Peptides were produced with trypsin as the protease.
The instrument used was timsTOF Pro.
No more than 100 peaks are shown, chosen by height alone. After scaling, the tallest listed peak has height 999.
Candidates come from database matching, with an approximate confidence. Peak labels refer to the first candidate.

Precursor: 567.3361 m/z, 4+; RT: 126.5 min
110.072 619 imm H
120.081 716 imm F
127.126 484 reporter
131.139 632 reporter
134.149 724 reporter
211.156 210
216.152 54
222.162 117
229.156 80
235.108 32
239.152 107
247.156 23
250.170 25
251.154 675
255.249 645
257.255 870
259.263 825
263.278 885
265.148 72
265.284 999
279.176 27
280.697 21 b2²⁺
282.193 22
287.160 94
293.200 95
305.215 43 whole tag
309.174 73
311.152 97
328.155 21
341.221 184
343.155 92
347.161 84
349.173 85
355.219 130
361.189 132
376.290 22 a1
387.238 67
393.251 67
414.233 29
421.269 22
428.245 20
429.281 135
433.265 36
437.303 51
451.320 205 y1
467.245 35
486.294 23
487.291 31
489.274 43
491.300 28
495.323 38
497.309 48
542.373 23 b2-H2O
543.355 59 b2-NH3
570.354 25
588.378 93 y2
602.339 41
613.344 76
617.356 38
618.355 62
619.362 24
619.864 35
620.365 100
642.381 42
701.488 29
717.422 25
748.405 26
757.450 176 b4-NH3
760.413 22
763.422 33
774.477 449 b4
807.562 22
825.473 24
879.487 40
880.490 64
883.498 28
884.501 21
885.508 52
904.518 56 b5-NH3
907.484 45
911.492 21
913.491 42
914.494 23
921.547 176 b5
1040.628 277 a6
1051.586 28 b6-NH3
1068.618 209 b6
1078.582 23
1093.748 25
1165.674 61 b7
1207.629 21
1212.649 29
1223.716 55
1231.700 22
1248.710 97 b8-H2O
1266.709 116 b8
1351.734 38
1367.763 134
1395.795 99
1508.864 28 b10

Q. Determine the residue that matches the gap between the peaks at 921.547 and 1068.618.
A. They sit 147.071 apart, and that matches phenylalanine (F) (residue mass 147.068).

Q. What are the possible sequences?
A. (+304.21)-VRVDFFPTEIGLHK(+304.21)
Chance of being right: 99%

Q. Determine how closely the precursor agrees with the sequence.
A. theoretical_mz=567.3355; error=+1.0 ppm.

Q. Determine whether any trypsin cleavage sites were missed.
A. Cleavage was missed after R2, for a total of 1.

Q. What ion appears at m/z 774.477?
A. Identity of m/z 774.477: b4 - the first 4 residues (VRVD), charge 1+.

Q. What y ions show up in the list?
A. y1 and y2.